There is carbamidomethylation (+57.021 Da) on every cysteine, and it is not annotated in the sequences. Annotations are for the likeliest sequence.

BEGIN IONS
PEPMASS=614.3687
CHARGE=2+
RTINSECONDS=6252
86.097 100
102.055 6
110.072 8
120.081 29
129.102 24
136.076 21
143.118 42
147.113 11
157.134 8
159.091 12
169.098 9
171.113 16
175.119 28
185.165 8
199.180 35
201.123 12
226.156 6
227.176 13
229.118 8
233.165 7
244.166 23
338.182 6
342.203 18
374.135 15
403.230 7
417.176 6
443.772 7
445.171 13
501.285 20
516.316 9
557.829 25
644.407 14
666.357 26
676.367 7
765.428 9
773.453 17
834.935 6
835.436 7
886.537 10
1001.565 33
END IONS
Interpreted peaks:
86.097 → L/I immonium
102.055 → E immonium
175.119 → y1
199.180 → a2
201.123 → internal-LD-28
227.176 → b2
229.118 → internal-LD
342.203 → b3
403.230 → y3
443.772 → y7^2+
501.285 → y8^2+
516.316 → y4
557.829 → y9^2+
644.407 → y5
773.453 → y6
886.537 → y7
1001.565 → y8
Possible identities:
1) ILDLEKLLDR - 99%
Modified residues: none
Explained intensity: 53%
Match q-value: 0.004

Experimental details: The proteins had been digested by trypsin.